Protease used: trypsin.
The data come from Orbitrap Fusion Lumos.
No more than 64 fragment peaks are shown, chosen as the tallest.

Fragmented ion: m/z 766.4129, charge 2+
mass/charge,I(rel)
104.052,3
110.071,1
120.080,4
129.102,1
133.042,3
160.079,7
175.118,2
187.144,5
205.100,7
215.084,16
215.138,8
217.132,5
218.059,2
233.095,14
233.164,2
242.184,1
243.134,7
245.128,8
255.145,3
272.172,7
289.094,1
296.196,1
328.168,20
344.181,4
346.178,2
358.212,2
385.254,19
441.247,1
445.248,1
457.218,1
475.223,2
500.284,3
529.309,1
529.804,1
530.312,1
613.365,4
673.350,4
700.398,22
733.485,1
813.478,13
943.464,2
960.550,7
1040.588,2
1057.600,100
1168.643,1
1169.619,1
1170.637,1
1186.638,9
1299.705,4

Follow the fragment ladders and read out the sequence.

For the precursor at m/z 766.4129 in charge state 2+, the neutral mass is 1530.811 Da.

Take water plus a proton (19.018) as the start and read the y series from the C-terminus:
y1 175.118: +156.100 = R
y2 272.172: +97.054 = P
y3 385.254: +113.082 = L/I
y4 500.284: +115.030 = D
y5 613.365: +113.081 = L/I
y6 700.398: +87.033 = S
y7 813.478: +113.080 = L/I
y8 960.550: +147.072 = F
y9 1057.600: +97.050 = P
y10 1186.638: +129.038 = E
Difference between MH+ and the last y ion: 345.18 = an unread stretch

Start at 1.007 (a proton) and follow the b series from the N-terminus:
b2 233.095: +232.088 = a gap that may be M + T (this step gives no order)
b3 346.178: +113.083 = L/I
b4 475.223: +129.045 = E

What the steps support is <gap 232.088>LEPFLSLDLPR; they leave the rest open. L stands for leucine or isoleucine, which have the same mass.

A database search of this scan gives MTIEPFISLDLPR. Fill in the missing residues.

- MT: calculated 232.088, observed 232.088
The peptide's calculated mass is 1530.812 Da.

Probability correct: 0.99
Assigned peaks:
y1	175.12
y2	272.17
y3	385.25
y4	500.28
y5	613.37
y6	700.40
y7	813.48
y8	960.55
y9	1057.60
y9++	529.31
y10	1186.64
b2	233.10
b3	346.18
b4	475.22
y2-NH3	255.15
y9-NH3	1040.59
y10-H2O	1168.64
y10-NH3	1169.62
b2-H2O	215.08
b3-H2O	328.17
a2	205.10
TI-CO internal	187.14
TI internal	215.14
PF-CO internal	217.13
IE internal	243.13
PF internal	245.13
TIE internal	344.18
PFI internal	358.21
PFISLD internal	673.35
M immonium	104.05
F immonium	120.08